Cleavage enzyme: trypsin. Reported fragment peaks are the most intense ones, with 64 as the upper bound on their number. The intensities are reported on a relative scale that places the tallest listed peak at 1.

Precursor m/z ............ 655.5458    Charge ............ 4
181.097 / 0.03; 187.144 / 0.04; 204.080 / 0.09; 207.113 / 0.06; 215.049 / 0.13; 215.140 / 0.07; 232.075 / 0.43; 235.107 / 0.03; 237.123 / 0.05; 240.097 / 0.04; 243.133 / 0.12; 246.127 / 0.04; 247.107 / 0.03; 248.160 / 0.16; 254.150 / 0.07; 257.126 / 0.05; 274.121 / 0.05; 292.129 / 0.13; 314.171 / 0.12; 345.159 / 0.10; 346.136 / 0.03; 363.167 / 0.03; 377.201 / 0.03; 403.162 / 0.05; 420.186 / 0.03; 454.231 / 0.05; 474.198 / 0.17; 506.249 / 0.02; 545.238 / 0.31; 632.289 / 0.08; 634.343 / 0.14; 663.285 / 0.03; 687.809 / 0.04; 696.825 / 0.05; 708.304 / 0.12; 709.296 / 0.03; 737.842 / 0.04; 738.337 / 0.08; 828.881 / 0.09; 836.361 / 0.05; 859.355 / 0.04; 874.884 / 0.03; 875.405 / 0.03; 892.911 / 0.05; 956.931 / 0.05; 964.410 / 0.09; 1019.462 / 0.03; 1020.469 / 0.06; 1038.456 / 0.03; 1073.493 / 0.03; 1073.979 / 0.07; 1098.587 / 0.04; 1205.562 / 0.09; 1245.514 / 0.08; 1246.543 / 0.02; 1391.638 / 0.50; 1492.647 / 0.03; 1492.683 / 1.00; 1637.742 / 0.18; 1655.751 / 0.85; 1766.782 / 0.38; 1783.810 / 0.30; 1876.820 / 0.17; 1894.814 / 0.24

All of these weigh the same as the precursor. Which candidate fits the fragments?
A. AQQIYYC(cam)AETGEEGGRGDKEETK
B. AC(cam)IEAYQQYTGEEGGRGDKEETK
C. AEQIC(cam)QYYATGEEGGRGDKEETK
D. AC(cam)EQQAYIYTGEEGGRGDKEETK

AC(cam)IEAYQQYTGEEGGRGDKEETK, option B. Ion matches (b and y): 7 for A, 17 for B, 7 for C and 10 for D.

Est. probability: 99%
Fragment annotation:
  1492.683 y14
  1655.751 y15
  1391.638 y13
  232.075 b2
  1766.782 y16-NH3
  545.238 b5
  1783.810 y16
  1894.814 y17-NH3
  1637.742 y15-H2O
  474.198 b4
  248.160 y2
  634.343 y5
  292.129 int. YQ
  243.133 int. IE
  708.304 b6
  314.171 int. IEA
  345.159 b3
  1205.562 y11
  964.410 b8
  204.080 a2
  738.337 y14-NH3^2
  215.140 int. IE-CO
  207.113 int. AY-CO
  836.361 b7
  257.126 int. QQ
  274.121 int. C(cam)I
  403.162 int. C(cam)IE
  246.127 int. C(cam)I-CO
  737.842 y14-H2O^2
  687.809 y13-NH3^2
  420.186 int. YQQ
  235.107 int. AY
  363.167 int. AYQ
  1073.493 y19^2
  377.201 y3
  506.249 y4